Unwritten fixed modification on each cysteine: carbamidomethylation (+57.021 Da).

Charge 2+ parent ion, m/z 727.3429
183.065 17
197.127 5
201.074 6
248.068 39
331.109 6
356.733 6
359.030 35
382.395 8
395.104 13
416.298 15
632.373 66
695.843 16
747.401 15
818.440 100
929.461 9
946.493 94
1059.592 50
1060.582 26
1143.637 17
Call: SCM[+15.9949]LQADSEKLR
P(correct): 99%
Calculated monoisotopic mass: 1452.6701 Da | Mass error: +0.8 ppm | Backbone bonds with an ion: 7 of 11 | Measured neutral mass: 1452.671 Da | Residues the ladder does not order: S1-C2, S8-E9, K10-R12
Ions assigned: y3 +KLR at 416.298 | y5 +SE at 632.373 | y6 +D at 747.401 | y7 +A at 818.440 | y8 +Q at 946.493 | y9 +L at 1059.592 | b2 +SC at 248.068 | b3 +M[+15.9949] at 395.104 | y8-NH3 at 929.461 | b3-CH4SO at 331.109

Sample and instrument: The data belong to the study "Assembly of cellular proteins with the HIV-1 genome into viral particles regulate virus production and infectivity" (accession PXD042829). Organism(s): Homo sapiens. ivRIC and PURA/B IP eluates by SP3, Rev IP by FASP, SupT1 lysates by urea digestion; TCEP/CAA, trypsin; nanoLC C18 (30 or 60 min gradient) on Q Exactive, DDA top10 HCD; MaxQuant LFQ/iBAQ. Sample details: strain: SupT1; material: Flag immunoprecipitate from cell lysate. The protease used was trypsin. Acquired on Q Exactive. Processing: isotope clusters collapsed and converted to charge 1; other peaks left as measured.